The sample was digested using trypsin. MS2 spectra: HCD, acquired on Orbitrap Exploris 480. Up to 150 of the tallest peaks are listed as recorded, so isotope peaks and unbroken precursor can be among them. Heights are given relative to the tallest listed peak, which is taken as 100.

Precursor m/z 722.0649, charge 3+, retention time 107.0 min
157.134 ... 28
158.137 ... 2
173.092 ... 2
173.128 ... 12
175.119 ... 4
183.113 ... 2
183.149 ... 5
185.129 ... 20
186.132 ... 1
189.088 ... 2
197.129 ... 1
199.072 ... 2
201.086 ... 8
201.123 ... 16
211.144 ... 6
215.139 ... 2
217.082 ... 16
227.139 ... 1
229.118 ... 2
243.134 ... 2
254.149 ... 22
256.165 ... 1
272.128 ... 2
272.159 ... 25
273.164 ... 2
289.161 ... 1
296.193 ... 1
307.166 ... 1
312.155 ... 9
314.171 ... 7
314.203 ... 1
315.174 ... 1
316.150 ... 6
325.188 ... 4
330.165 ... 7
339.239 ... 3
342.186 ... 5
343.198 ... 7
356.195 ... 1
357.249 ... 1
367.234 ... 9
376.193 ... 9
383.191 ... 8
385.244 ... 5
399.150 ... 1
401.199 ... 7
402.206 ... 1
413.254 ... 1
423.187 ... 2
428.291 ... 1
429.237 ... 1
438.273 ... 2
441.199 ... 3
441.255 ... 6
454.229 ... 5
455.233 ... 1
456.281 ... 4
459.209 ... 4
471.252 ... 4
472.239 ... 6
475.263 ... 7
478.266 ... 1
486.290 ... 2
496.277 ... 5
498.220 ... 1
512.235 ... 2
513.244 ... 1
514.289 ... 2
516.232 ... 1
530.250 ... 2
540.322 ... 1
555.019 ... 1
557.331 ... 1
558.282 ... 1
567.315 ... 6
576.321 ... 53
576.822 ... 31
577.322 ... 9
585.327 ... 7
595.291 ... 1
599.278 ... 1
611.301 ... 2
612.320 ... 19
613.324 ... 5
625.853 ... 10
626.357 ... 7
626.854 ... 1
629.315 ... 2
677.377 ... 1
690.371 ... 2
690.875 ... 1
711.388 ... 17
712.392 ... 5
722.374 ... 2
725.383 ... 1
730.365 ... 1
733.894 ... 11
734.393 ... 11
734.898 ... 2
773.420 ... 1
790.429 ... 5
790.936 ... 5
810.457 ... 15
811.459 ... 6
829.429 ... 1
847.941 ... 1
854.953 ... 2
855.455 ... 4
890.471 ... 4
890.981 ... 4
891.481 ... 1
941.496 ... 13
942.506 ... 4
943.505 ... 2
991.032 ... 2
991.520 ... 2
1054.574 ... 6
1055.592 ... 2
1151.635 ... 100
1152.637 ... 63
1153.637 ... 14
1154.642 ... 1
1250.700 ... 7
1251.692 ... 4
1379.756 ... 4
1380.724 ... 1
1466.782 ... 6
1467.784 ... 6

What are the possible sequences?
AISLAELSEVPLMVVHVSNR
Probability: 99%

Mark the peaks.
157.134 [a2] | 158.137 [a2 M+1] | 173.092 [int. AE-CO] | 173.128 [int. IS-CO] | 175.119 [y1] | 183.113 [int. IS-H2O] | 183.149 [int. PL-CO] | 185.129 [b2] | 186.132 [b2 M+1] | 189.088 [int. SE-CO] | 197.129 [int. VP] | 199.072 [int. SE-H2O] | 201.086 [int. AE] | 201.123 [int. IS] | 211.144 [int. PL] | 215.139 [int. EL-CO] | 217.082 [int. SE] | 229.118 [int. EV] | 243.134 [int. EL] | 254.149 [b3-H2O] | 272.159 [b3] | 273.164 [b3 M+1] | 289.161 [y2] | 312.155 [int. ELS-H2O] | 314.171 [int. LAE] | 315.174 [int. LAE M+1] | 316.150 [int. SEV] | 330.165 [int. ELS] | 342.186 [int. PLM] | 356.195 [y6^2+] | 357.249 [a4] | 367.234 [b4-H2O] | 376.193 [y3] | 385.244 [b4] | 438.273 [b5-H2O] | 441.255 [int. VPLM] | 456.281 [b5] | 459.209 [int. ELSE] | 471.252 [y8^2+] | 475.263 [y4] | 540.322 [int. PLMVV] | 557.331 [a6] | 567.315 [b6-H2O] | 576.321 [y10^2+] | 576.822 [y10^2+ M+1] | 577.322 [y10^2+ M+2] | 585.327 [b6] | 595.291 [y5-NH3] | 612.320 [y5] | 613.324 [y5 M+1] | 625.853 [y11^2+] | 626.357 [y11^2+ M+1] | 626.854 [y11^2+ M+2] | 677.377 [int. PLMVVH] | 690.371 [y12^2+] | 690.875 [y12^2+ M+1] | 711.388 [y6] | 712.392 [y6 M+1] | 725.383 [y13-NH3^2+] | 733.894 [y13^2+] | 734.393 [y13^2+ M+1] | 734.898 [y13^2+ M+2] | 790.429 [y14^2+] | 790.936 [y14^2+ M+1] | 810.457 [y7] | 811.459 [y7 M+1] | 854.953 [y15^2+] | 890.471 [y16^2+] | 890.981 [y16^2+ M+1] | 891.481 [y16^2+ M+2] | 941.496 [y8] | 942.506 [y8 M+1] | 943.505 [y8 M+2] | 1054.574 [y9] | 1151.635 [y10] | 1152.637 [y10 M+1] | 1153.637 [y10 M+2] | 1154.642 [y10 M+3] | 1250.700 [y11] | 1251.692 [y11 M+1] | 1379.756 [y12] | 1466.782 [y13] | 1467.784 [y13 M+1]

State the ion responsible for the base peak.
The peak at m/z 1151.635 is the ion y10, which here means the last 10 residues (PLMVVHVSNR), charge 1+.

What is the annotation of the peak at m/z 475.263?
The m/z 475.263 peak is y4, meaning the last 4 residues (VSNR), charge 1+.

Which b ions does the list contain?
b2, b3, b4, b5 and b6.

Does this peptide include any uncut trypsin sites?
It has none.